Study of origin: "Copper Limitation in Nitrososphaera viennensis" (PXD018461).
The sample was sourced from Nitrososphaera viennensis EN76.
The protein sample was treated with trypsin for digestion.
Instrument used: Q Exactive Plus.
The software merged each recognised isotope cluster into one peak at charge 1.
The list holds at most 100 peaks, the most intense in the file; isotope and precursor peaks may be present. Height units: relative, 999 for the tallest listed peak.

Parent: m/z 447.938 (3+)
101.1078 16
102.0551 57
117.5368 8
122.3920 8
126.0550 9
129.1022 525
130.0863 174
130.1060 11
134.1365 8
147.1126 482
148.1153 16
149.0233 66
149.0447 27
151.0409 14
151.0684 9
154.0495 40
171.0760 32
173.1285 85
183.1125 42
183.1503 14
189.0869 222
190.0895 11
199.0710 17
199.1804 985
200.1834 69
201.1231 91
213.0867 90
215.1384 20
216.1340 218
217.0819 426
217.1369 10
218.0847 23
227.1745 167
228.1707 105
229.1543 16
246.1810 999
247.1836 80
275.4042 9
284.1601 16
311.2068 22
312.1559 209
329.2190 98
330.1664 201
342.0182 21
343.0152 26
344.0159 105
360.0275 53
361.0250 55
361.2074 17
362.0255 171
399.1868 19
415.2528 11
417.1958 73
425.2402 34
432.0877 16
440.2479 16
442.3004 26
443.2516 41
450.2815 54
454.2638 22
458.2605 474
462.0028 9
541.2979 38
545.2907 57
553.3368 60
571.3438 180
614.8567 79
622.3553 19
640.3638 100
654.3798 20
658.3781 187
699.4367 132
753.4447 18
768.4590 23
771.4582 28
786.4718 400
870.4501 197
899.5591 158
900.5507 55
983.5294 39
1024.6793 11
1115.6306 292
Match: IISEISKLPDVK (confidence 0.99)
PTMs: none
Calculated mass: 1340.7915 Da
Explained intensity: 84%
Cleavages seen: 10 of 11
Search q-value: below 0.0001
Protein: Putative transcriptional regulator, AsnC family (NVIE_029540, A0A060HW21)
Location: 18-29
Neutral mass: 1340.792 Da
Stretches of unproven order: S3-E4
Peak assignments:
101.1078 K immonium
102.0551 E immonium
129.1022 y1-H2O
130.0863 y1-NH3
130.1060 y1-H2O isotope
147.1126 y1
148.1153 y1 isotope
173.1285 internal IS-CO
183.1125 internal IS-H2O
189.0869 internal SE-CO
190.0895 internal SE-CO isotope
199.0710 internal SE-H2O
199.1804 a2
200.1834 a2 isotope
201.1231 internal IS
213.0867 internal PD
216.1340 internal SK
217.0819 internal SE
217.1369 internal SK isotope
218.0847 internal SE isotope
227.1745 b2
228.1707 y2-H2O
229.1543 y2-NH3
246.1810 y2
247.1836 y2 isotope
311.2068 internal ISK-H2O
312.1559 internal PDV
329.2190 internal ISK
330.1664 internal ISE
361.2074 y3
415.2528 a4
417.1958 internal SEIS
425.2402 b4-H2O
440.2479 y4-H2O
442.3004 internal ISKL
443.2516 b4
450.2815 y8++
454.2638 internal KLPD
458.2605 y4
553.3368 y5-H2O
571.3438 y5
614.8567 y11++
699.4367 y6
753.4447 b7-H2O
768.4590 y7-H2O
771.4582 b7
786.4718 y7
899.5591 y8
1115.6306 y10